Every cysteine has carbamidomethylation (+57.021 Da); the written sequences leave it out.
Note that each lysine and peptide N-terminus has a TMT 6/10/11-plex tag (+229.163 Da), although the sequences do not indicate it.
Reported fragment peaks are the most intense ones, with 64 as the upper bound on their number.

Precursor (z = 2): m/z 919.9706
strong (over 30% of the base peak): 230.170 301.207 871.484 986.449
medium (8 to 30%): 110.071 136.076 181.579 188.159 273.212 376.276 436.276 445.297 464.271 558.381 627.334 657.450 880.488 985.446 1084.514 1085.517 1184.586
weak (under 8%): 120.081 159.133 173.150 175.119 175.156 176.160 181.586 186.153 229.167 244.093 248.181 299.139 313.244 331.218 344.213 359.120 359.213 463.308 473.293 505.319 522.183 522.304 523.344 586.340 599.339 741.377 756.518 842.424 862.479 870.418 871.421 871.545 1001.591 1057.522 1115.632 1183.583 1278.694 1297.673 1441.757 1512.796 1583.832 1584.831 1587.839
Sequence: AYYNEDVVLS[+79.9663]K (99%)
Mods: phosphorylation on S10; Calculated mass: 1837.9269 Da; Bond coverage: 9 of 10; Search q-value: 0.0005; Neutral mass: 1837.927 Da; Stretches of unproven order: L9-S10
Assigned peaks:
230.170,whole tag
301.207,b1
985.446,b6
464.271,b2
376.276,y1
558.381,y3-H3PO4
273.212,a1
657.450,y4-H3PO4
136.076,imm Y
436.276,a2
627.334,b3
445.297,y2-H3PO4
1084.514,b7
756.518,y5-H3PO4
741.377,b4
599.339,a3
1183.583,b8
870.418,b5
871.545,y6-H3PO4
842.424,a5
359.120,int. NED
522.183,int. YNED

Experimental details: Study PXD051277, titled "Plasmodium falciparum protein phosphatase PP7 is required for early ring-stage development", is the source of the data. The sample was sourced from Plasmodium falciparum 3D7. The sample: strain: 3D7 DiCre PP7-HA:loxP; material: schizonts (saponin-lysed parasite pellet); medium: RPMI 1640 with Albumax II in human erythrocytes; extract: SMOAC phosphopeptide enrichment, basic reversed-phase fractionation; tmt channels: vehicle (DMSO) vs rapamycin-induced PP7 disruption, 5 each; fraction: fraction 4. The peptides come from proteins digested with trypsin. Fragmentation was carried out by HCD, with Orbitrap Eclipse as the instrument.